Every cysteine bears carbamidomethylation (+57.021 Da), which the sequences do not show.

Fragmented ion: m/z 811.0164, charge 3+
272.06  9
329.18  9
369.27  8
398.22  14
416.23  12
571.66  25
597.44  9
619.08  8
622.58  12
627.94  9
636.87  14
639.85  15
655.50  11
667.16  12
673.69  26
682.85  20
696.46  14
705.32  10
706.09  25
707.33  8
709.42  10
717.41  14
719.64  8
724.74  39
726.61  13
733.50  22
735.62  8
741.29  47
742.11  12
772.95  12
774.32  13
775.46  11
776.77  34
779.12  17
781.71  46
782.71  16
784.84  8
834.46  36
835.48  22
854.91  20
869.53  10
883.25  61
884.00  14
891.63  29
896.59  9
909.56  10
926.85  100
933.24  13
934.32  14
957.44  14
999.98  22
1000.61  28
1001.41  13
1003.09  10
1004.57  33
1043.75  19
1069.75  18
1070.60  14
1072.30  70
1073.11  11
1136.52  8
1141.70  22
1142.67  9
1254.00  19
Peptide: QCGSFSGDGSGLHHAVGAWDETR - 90%
PTMs: only the fixed ones
Molecular formula: C101H147N33O36S
Monoisotopic mass: 2430.0407 Da
Error: -5.5 ppm
Explained intensity: 44%
Bonds covered: 12 of 22
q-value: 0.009
Peaks accounted for: 834.46 -> y7 | 1004.57 -> y9 +AV | 1141.70 -> y10 +H | 639.85 -> y11^2+ +H | 724.74 -> y13^2+ +GL | 883.25 -> y17^2+ | 926.85 -> y18^2+ +S | 999.98 -> y19^2+ +F | 1043.75 -> y20^2+ +S | 1072.30 -> y21^2+ +G | 896.59 -> b9 | 719.64 -> b21^3+ | 272.06 -> b2-NH3 | 329.18 -> b3-NH3 | 416.23 -> b4-NH3 | 636.87 -> b13-H2O^2+ | 1069.75 -> b21-H2O^2+ | 667.16 -> b6 or y19^3+ | 696.46 -> y12^2+ or y20^3+ | 835.48 -> y7 isotope | 1142.67 -> y10 isotope

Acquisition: Conditions of this sample: material: cell envelope. Proteins were cut into peptides with trypsin. Peptides were fragmented with CID and the spectra were recorded on LTQ Orbitrap Elite. Low-resolution MS/MS; allow 0.5 m/z on fragment masses.